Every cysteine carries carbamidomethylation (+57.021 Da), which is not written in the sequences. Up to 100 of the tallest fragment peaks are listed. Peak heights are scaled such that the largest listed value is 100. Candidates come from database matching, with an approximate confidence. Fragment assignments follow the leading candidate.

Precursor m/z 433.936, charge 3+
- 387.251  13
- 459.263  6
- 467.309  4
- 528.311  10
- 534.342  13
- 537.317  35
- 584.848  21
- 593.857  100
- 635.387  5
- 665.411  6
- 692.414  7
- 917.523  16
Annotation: 534.342 y4; 635.387 y5; 692.414 y6; 917.523 y8; 459.263 y8^2; 537.317 y9^2; 593.857 y10^2; 665.411 b6; 528.311 y9-H2O^2; 584.848 y10-H2O^2
Proposed peptides:
1. ILRPQGTFIVR | very strong
Modified residues: none
Monoisotopic mass: 1298.7823 Da
Intensity explained: 93%
Precursor neutral mass: 1298.786 Da

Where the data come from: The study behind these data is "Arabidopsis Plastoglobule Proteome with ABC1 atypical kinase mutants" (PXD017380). Organism(s): Arabidopsis thaliana. Sample conditions: strain: Col-0; time: 2.5 weeks growth; medium: soil, 16 hour photoperiod. Digestion of the proteins employed trypsin. Mass spectrometer: Q Exactive.